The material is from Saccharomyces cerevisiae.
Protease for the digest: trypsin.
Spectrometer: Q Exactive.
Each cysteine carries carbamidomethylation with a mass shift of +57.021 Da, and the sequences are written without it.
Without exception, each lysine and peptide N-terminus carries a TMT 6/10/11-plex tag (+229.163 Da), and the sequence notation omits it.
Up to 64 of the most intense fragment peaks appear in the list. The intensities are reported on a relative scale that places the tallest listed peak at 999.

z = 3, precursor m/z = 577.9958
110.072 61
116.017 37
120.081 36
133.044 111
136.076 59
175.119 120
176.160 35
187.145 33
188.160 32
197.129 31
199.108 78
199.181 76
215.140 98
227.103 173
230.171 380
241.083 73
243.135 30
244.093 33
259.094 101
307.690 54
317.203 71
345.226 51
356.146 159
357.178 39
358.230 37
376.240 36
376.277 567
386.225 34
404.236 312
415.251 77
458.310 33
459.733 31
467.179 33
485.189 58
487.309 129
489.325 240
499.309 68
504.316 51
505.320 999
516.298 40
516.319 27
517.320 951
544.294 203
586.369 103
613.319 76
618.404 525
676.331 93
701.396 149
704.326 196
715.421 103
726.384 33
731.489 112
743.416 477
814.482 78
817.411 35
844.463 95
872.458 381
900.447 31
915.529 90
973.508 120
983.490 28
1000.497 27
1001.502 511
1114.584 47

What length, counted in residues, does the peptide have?
11 residues in total.

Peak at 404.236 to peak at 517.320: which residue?
The residue matching the gap of 113.084 is leucine or isoleucine (L/I), residue mass 113.084.

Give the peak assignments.
376.28 → y1 +K
505.32 → y2 +E
618.40 → y3 +I
731.49 → y4 +L
317.20 → b1 +S
404.24 → b2 +S
517.32 → b3 +L
743.42 → b5 +PE
872.46 → b6 +E
1001.50 → b7 +E
1114.58 → b8 +L
487.31 → y2-H2O
386.23 → b2-H2O
499.31 → b3-H2O
983.49 → b7-H2O
376.24 → a2
489.33 → a3
715.42 → a5
844.46 → a6
973.51 → a7
199.11 → internal PE-CO
215.14 → internal EL-CO
227.10 → internal PE
241.08 → internal EE-H2O
243.14 → internal EL
259.09 → internal EE
356.15 → internal PEE
485.19 → internal PEEE
230.17 → intact tag

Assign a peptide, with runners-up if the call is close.
SSLPEEELIEK - confident

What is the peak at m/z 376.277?
You are looking at y1 at m/z 376.277, which corresponds to the last residue (K), charge 1+.

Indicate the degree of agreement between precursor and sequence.
The deviation from the calculated m/z of 577.9975 is -3.0 ppm.

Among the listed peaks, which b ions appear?
b1, b2, b3, b5, b6, b7 and b8.

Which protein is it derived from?
D-3-phosphoglycerate dehydrogenase 1 (SER3, P40054), residues 87 to 97.